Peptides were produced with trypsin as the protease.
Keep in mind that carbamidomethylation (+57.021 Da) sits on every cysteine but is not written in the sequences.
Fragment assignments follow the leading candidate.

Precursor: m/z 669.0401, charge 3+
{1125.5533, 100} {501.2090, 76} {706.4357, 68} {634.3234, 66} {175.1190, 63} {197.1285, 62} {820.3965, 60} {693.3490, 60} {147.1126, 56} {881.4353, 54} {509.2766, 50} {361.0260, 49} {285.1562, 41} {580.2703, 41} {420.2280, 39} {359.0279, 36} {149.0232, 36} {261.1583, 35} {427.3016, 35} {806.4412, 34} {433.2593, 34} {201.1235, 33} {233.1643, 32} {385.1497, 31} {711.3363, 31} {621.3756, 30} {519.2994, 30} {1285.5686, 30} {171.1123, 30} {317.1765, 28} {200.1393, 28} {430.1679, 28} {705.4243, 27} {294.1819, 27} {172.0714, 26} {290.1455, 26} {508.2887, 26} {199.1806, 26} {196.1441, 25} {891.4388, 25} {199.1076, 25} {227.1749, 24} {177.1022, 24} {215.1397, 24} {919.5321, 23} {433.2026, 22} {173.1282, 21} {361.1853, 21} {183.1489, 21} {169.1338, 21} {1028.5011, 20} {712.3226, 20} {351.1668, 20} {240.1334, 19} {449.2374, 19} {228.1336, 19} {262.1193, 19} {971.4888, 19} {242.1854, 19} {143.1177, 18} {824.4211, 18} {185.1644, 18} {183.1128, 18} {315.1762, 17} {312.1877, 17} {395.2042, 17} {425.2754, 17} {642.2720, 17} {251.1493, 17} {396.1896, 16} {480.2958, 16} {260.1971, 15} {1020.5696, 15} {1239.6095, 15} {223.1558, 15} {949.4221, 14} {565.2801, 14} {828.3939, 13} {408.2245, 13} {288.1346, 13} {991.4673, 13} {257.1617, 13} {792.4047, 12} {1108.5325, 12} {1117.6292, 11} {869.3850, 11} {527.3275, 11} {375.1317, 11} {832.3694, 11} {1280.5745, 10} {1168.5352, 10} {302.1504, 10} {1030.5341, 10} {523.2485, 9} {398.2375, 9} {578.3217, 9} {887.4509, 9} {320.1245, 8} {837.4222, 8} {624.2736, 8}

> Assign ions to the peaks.
147.1126 y1 +K, 294.1819 y2 +F, 408.2245 y3 +N, 523.2485 y4 +D, 711.3363 y6 +ST, 824.4211 y7 +L, 881.4353 y8 +G, 1028.5011 y9 +F, 1125.5533 y10 +P, 1108.5325 y10-NH3, 395.2042 b4-H2O, 396.1896 b4-NH3, 508.2887 b5-H2O, 509.2766 b5-NH3, 621.3756 b6-H2O

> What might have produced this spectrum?
QLGNLILKPFGLSTDNFK
Est. probability: 0.99
Next best: none

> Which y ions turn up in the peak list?
y1, y2, y3, y4, y6, y7, y8, y9 and y10.

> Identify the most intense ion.
m/z 1125.5533 represents y10, namely the last 10 residues (PFGLSTDNFK), charge 1+.

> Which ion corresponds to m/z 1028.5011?
The signal at m/z 1028.5011 corresponds to y9, namely the last 9 residues (FGLSTDNFK), charge 1+.